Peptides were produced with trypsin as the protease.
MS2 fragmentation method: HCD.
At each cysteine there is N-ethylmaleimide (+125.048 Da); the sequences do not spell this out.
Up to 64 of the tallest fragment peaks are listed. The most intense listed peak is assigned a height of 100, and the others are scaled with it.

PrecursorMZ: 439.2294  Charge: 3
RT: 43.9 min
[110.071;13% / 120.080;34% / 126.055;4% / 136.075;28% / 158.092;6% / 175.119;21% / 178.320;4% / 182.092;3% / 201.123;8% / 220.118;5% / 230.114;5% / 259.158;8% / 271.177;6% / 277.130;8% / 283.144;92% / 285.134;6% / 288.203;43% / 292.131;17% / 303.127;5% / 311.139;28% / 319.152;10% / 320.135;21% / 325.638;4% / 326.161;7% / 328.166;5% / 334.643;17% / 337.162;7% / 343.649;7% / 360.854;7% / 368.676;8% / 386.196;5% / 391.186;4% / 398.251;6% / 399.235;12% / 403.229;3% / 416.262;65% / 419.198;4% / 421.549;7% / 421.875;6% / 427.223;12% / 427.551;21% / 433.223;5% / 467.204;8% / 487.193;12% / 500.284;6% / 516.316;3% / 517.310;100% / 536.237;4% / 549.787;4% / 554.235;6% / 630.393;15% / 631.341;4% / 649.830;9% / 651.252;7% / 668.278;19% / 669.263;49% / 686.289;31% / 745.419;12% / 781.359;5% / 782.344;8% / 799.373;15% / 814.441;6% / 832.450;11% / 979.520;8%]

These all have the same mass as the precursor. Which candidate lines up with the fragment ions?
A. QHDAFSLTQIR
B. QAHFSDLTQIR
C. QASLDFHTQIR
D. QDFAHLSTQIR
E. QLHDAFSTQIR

Final answer: B, QAHFSDLTQIR.

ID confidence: very strong
Peak identities: 517.310 y4; 416.262 y3; 669.263 b6-NH3; 288.203 y2; 120.080 Imm-F; 686.289 b6; 175.119 y1; 320.135 b3-NH3; 668.278 b6-H2O; 334.643 b6-H2O 2+; 630.393 y5; 799.373 b7; 110.071 Imm-H; 399.235 y3-NH3; 745.419 y6; 487.193 HFSD internal; 832.450 y7; 319.152 b3-H2O; 782.344 b7-NH3; 467.204 b4-NH3; 259.158 y4 2+; 277.130 b5-H2O 2+; 979.520 y8; 337.162 b3; 343.649 b6 2+; 285.134 HF internal; 271.177 y2-NH3; 554.235 b5-NH3; 500.284 y4-NH3; 158.092 y1-NH3; 398.251 y3-H2O; 814.441 y7-H2O; 433.223 prec-H2O 3+; 230.114 TQ internal; 781.359 b7-H2O; 549.787 y9-H2O 2+; 391.186 b7-H2O 2+; 182.092 b2-H2O